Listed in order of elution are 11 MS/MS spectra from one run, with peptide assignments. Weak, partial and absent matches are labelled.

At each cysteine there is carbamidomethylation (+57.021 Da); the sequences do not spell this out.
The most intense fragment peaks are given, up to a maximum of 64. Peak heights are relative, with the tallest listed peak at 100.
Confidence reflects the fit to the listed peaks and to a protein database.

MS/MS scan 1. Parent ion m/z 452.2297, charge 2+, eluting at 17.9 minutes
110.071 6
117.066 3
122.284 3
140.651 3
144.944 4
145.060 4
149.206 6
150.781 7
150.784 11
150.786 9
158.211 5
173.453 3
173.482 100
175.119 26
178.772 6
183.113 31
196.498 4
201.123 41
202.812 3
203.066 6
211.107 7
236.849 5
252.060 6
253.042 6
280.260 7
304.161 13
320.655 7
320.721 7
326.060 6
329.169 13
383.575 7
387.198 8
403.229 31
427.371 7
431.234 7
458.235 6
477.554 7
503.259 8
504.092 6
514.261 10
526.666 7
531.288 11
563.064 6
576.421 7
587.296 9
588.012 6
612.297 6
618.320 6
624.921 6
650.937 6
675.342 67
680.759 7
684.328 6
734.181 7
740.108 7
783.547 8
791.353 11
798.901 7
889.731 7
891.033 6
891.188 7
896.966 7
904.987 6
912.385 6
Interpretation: EVGSQVER
Estimated probability: 0.98
Precursor error: -1.0 ppm
Fragment annotation:
y6	675.342
a2	201.123
y3	403.229
y1	175.119
y6-H2O^2	329.169
y2	304.161
y4	531.288
y4-NH3	514.261
b2-H2O	211.107
y5	618.320

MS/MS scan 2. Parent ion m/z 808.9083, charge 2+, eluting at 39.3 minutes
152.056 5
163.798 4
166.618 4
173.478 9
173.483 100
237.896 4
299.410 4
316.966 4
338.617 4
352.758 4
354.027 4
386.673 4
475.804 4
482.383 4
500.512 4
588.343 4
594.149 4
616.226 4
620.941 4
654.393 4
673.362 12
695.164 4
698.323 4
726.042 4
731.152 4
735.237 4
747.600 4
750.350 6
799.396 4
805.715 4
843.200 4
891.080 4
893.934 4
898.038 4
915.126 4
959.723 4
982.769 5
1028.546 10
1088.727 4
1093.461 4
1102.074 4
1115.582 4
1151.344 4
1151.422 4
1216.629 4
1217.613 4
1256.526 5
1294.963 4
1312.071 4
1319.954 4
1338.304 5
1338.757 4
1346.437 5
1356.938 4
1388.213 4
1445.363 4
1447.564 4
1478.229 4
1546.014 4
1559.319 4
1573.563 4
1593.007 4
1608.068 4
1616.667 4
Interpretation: unidentified

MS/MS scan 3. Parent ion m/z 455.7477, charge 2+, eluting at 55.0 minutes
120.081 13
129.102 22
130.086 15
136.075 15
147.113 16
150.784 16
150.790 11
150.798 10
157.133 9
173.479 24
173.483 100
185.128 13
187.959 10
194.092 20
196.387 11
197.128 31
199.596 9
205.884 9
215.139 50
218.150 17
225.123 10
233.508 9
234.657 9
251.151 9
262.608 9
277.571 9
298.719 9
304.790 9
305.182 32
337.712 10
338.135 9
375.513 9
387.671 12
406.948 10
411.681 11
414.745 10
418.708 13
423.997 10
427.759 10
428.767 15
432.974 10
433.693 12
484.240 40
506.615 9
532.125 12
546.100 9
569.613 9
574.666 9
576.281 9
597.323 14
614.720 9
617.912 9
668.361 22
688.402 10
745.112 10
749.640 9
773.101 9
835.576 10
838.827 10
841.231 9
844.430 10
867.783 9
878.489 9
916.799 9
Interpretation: unknown

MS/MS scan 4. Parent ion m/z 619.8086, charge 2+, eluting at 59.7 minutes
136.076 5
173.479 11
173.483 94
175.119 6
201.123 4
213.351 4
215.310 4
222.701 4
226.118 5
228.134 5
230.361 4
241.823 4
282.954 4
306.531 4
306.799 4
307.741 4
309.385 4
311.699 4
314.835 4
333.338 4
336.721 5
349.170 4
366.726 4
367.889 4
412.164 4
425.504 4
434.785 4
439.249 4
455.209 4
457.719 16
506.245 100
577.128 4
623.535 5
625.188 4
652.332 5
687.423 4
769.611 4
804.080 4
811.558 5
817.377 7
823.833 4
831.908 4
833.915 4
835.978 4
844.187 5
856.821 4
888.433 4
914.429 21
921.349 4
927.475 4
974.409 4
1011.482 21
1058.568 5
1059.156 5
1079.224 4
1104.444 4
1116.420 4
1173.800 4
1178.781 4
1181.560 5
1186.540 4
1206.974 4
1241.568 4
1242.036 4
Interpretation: GAVPPACWPQR
Estimated probability: 0.70
Other contenders: another sequence or form, 0.30
Fragment annotation:
y8^2	506.245
y7	914.429
y8	1011.482
y7^2	457.719
y6	817.377
y1	175.119
b3	228.134

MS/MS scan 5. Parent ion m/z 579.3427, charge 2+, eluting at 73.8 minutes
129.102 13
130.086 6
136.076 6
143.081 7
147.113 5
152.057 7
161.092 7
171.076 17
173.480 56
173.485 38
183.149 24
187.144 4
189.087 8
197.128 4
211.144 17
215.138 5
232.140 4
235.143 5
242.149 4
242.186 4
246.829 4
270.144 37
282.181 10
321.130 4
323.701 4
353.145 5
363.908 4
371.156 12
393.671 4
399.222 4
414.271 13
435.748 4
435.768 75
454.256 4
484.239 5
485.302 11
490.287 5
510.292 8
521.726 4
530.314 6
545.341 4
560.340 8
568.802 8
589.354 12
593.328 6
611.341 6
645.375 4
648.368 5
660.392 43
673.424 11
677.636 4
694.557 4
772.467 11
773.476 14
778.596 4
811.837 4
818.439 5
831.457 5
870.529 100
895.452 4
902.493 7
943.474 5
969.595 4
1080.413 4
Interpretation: no peptide assigned

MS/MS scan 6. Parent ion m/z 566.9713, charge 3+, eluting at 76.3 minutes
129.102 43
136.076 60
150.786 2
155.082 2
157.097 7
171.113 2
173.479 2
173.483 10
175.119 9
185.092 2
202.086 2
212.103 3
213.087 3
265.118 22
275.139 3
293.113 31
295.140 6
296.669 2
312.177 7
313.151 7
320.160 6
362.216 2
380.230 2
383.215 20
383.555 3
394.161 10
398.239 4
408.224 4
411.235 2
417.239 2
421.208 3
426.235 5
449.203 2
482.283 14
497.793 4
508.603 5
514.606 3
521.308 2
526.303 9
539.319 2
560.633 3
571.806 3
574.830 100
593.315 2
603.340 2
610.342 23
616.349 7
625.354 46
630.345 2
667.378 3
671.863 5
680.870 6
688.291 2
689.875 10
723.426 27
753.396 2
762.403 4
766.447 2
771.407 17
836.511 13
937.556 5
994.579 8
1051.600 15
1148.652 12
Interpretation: GVYETPGGTILQVAHR isolated at M+1
Estimated probability: 0.90
Fragment annotation:
y11^2	574.830
Y immonium	136.076
y12^2	625.354
a2	129.102
internal YE	293.113
y6	723.426
y5	610.342
internal YE-CO	265.118
y3	383.215
y14^2	771.407
y10	1051.600
y4	482.283
y7	836.511
y11	1148.652
y13^2	689.875
internal YET	394.161
y1	175.119
y10^2	526.303
y9	994.579
y12-H2O^2	616.349
internal TPGG	313.151
y2	312.177
b2	157.097
b3	320.160
y13-H2O^2	680.870
y8	937.556
internal PGGTI	426.235
b15^2	762.403
y9^2	497.793
internal PGG	212.103
precursor-H2O^3	560.633
y14^3	514.606
a4	421.208
internal PGGTIL	539.319
internal VA	171.113
y6^2	362.216
b4	449.203
b15-H2O^2	753.396
internal PG	155.082
y5-NH3	593.315

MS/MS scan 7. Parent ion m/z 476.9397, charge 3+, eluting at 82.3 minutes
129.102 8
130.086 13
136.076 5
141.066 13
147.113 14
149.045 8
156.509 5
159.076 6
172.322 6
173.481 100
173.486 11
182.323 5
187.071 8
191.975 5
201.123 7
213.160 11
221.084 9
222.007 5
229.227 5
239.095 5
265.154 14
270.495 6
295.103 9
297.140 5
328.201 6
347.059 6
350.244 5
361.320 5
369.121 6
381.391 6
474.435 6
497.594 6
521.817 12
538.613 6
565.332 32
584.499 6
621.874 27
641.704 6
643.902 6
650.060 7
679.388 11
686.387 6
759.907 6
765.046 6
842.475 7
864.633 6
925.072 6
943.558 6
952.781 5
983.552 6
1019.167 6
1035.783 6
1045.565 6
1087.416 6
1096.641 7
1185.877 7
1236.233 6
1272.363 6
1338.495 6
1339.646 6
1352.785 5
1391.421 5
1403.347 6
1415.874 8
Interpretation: ADLSVADRVELLK
Estimated probability: 0.98
Precursor error: -0.8 ppm
Fragment annotation:
y10^2	565.332
y11^2	621.874
y1	147.113
y1-NH3	130.086
y9^2	521.817
y12^2	679.388
b2	187.071
y1-H2O	129.102
a2	159.076
y8	943.558

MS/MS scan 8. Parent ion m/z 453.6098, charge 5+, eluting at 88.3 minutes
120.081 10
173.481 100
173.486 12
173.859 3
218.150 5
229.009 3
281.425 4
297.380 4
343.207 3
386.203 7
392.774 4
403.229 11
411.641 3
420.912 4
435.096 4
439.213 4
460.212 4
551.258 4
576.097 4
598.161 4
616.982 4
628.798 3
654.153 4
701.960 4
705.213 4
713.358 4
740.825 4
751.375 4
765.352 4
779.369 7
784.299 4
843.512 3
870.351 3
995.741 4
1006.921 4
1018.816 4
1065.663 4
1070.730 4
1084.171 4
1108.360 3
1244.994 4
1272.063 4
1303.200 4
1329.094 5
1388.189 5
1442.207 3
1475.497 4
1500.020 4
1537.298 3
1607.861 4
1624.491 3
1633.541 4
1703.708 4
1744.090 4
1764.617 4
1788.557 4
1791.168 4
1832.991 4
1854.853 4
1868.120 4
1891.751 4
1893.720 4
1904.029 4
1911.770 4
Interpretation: unassigned

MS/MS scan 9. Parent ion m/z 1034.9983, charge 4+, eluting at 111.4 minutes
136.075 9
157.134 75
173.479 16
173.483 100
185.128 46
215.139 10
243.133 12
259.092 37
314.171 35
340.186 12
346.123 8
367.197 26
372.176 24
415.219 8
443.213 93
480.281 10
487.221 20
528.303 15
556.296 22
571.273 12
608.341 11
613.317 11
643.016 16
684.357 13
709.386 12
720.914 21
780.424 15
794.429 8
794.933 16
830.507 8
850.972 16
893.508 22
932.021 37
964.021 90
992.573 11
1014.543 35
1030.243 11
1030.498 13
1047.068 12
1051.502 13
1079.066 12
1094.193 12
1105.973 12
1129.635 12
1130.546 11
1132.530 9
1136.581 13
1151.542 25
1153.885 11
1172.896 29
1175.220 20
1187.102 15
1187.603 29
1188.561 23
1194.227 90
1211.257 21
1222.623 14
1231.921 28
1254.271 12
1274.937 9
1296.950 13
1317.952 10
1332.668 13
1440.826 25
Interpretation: unknown
Part of the spectrum fits: ALEEIGAGDQGHM(ox)FGYATDETPELM(ox)PLTHVLATQLGYK [z=4] - b2 185.128, b3 314.171, y3 367.197, b4 443.213, y4 480.281, b5 556.296, y5 608.341, b6 613.317, b7 684.357, y6 709.386, y7 780.424, y8 893.508, y9 992.573, y10 1129.635, y13 1440.826

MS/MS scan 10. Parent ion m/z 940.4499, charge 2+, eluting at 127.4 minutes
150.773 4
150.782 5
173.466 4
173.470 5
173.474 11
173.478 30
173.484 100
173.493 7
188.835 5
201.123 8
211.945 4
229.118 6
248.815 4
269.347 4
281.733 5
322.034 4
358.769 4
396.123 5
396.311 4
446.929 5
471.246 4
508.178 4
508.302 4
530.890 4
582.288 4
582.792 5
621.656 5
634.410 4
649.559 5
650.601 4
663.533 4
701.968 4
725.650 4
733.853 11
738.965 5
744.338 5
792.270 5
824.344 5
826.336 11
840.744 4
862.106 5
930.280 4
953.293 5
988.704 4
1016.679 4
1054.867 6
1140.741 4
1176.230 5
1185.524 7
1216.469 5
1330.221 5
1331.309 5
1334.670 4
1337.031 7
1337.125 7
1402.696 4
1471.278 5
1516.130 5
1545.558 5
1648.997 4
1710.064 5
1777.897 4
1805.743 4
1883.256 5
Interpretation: DLANPLAM(ox)VLSAAMMCR
Estimated probability: 0.85
Other contenders: another sequence or form, 0.15
Precursor error: +1.5 ppm
Fragment annotation:
y7	826.336
y13^2	733.853
a2	201.123
y10	1185.524
b2	229.118
y13-CH4SO	1402.696

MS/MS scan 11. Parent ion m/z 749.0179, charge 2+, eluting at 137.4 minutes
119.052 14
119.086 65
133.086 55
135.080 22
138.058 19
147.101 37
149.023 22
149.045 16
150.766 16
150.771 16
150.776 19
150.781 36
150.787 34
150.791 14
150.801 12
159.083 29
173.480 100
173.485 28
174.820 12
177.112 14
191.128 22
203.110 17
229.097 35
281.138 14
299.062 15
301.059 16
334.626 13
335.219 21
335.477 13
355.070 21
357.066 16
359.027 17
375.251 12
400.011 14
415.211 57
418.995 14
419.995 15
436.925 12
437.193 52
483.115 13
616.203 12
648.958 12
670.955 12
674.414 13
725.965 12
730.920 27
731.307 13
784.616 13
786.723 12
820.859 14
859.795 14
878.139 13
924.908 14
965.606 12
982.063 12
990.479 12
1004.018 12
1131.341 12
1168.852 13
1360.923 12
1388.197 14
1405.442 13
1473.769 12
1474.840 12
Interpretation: unknown

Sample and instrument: This sample is of Chlamydomonas reinhardtii origin. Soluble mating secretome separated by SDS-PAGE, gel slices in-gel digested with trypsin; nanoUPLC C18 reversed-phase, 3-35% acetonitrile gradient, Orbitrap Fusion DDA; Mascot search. Conditions of this sample: material: soluble secretome of mating gametes; extract: SDS-PAGE gel slice, tryptic digest. Digestion protease: trypsin. Note that the data were acquired on Orbitrap Fusion with HCD fragmentation.